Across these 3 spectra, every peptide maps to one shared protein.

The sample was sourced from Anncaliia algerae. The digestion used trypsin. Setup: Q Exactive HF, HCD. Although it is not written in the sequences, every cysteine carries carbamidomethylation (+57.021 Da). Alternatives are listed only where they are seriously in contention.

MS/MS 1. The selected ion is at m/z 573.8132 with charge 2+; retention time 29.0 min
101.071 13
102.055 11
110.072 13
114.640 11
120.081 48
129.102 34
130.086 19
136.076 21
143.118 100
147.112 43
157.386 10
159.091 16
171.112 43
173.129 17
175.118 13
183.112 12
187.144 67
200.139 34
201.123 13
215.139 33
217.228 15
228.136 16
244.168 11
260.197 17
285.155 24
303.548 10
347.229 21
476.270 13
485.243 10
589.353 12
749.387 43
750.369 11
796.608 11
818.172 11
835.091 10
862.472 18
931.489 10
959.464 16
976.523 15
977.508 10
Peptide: GLNLCLESLK (99%)
Fragment assignments: 102.055 immonium E, 129.102 y1-H2O, 130.086 y1-NH3, 143.118 a2, 147.112 y1, 171.112 b2, 173.129 SL-CO internal, 183.112 SL-H2O internal, 200.139 LN-CO internal, 201.123 SL internal, 228.136 LN internal, 260.197 y2, 285.155 b3, 347.229 y3, 476.270 y4, 589.353 y5, 749.387 y6, 862.472 y7, 976.523 y8

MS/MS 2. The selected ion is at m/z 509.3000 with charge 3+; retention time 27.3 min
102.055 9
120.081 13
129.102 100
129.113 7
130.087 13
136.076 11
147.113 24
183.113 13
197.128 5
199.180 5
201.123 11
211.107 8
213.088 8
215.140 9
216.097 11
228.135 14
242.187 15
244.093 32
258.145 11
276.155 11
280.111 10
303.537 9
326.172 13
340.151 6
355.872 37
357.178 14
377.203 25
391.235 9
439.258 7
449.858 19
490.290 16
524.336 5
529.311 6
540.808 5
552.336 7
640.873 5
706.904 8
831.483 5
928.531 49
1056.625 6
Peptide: INELKPDILLTEK (99%)
Fragment assignments: 102.055 immonium E, 129.102 y1-H2O, 130.087 y1-NH3, 147.113 y1, 211.107 b2-NH3, 228.135 b2, 258.145 y2-H2O, 276.155 y2, 326.172 PDI internal, 340.151 b3-NH3, 357.178 b3, 377.203 y3, 439.258 PDIL internal, 490.290 y4, 552.336 PDILL internal, 640.873 y11-H2O(2+), 706.904 y12(2+), 831.483 y7, 928.531 y8, 1056.625 y9

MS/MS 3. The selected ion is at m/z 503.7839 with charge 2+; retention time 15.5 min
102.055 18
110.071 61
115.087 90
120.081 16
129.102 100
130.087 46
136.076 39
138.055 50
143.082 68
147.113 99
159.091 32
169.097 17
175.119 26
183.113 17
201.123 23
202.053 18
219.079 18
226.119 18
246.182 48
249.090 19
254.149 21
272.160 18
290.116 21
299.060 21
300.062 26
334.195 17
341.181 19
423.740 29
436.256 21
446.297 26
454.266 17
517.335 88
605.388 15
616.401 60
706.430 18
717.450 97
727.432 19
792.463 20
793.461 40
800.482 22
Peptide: AAM[Oxidation]TVASIVK (99%)
Fragment assignments: 115.087 a2, 129.102 y1-H2O, 130.087 y1-NH3, 143.082 b2, 147.113 y1, 183.113 TV-H2O internal, 201.123 TV internal, 219.079 AM[Oxidation] internal, 226.119 b3-CH4SO, 246.182 y2, 249.090 M[Oxidation]T internal, 254.149 TVA-H2O internal, 272.160 TVA internal, 290.116 b3, 423.740 y8-H2O(2+), 446.297 y4, 517.335 y5, 616.401 y6, 717.450 y7, 800.482 y8-CH4SO

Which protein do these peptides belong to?
T-complex protein 1 subunit gamma (H312_01014, A0A059F3Q1).

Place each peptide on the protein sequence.
AAMTVASIVK (26-35), GLNLCLESLK (125-134), INELKPDILLTEK (276-288).

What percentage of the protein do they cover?
6% (33 of 520 residues).